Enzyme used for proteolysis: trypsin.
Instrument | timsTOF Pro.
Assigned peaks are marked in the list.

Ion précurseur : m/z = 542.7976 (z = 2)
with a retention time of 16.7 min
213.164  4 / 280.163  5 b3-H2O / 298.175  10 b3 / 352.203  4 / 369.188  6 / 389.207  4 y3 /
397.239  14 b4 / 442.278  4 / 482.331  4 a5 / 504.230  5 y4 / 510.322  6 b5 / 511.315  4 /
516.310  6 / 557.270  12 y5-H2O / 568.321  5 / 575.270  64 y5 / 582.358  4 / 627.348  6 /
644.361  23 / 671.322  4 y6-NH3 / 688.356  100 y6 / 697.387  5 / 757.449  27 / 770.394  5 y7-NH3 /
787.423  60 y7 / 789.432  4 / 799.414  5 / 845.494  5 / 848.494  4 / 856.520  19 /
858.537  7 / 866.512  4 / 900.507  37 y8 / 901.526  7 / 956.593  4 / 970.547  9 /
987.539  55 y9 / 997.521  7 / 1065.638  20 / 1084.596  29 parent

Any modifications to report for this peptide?
Nope.

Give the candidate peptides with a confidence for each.
PSLVIADNQK (confidence 99%)

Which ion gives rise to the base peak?
m/z 688.356 = y6; the last 6 residues (IADNQK), charge 1+.

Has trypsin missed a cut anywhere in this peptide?
Missed cleavages: none.

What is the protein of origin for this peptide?
WSC domain-containing protein (PDIGIT_LOCUS10898, A0A9W4UP33), residues 997 to 1006.